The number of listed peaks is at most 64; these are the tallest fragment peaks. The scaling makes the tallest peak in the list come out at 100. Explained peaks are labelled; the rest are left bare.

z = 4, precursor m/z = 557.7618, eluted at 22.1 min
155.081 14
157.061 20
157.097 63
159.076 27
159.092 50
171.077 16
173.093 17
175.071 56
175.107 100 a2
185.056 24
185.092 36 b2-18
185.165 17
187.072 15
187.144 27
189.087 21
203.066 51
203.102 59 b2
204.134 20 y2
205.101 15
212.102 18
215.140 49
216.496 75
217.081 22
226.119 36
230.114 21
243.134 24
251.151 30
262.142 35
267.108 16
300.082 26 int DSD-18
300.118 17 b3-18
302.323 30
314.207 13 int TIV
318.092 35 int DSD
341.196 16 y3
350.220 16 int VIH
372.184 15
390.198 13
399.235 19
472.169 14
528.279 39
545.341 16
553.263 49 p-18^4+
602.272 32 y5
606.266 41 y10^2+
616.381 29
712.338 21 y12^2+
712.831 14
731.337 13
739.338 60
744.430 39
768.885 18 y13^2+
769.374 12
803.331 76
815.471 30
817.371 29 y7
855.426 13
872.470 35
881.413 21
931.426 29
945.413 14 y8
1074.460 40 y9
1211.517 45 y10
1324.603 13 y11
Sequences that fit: {"TTDSDATIVIHEQSQTC[+57.0215]HGK": 0.99}
Modifications: carbamidomethylation on C17 | Matched intensity: 33% | Backbone bonds with an ion: 11 of 19 | Measured neutral mass: 2227.018 Da | Order not shown by the fragments: D3-T7, S14-Q15, T16-C17, G19-K20

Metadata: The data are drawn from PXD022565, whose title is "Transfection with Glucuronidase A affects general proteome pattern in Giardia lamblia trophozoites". Origin (species): Giardia duodenalis assemblage B. Recorded for this sample: strain: WBC6; material: trophozoites; genotype: wild type (untransfected); medium: modified TYI-S-33. The peptides come from proteins digested with trypsin. The spectra come from Q Exactive HF, and fragmentation was by HCD.